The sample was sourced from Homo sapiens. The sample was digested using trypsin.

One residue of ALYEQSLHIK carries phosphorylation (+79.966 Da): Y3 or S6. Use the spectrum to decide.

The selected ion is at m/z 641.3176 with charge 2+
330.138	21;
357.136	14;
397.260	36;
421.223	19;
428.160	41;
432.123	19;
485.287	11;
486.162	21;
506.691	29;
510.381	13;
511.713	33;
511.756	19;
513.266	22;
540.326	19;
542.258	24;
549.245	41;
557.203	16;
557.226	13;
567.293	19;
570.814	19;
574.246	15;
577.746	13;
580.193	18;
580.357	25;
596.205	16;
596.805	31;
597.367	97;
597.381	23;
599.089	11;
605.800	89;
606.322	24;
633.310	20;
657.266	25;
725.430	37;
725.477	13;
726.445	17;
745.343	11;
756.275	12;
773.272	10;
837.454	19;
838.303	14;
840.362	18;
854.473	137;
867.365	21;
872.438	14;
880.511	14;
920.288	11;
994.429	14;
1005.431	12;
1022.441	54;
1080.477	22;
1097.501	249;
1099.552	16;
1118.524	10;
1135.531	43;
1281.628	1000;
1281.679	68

When tested against b3 at 428.160, y5 at 597.367 and y7 at 854.473, the placement at Y3 holds and the placement at S6 does not. Answer: Y3 (ALY(+79.97)EQSLHIK).

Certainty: 99%
Interpreted peaks:
* 397.260 = y3
* 597.367 = y5
* 725.430 = y6
* 854.473 = y7
* 1097.501 = y8
* 549.245 = y8 2+
* 605.800 = y9 2+
* 428.160 = b3
* 557.203 = b4
* 1022.441 = b8
* 511.713 = b8 2+
* 1135.531 = b9
* 837.454 = y7-NH3
* 1080.477 = y8-NH3
* 867.365 = b7-H2O
* 1281.628 = p
* 486.162 = int. LY(+79.97)E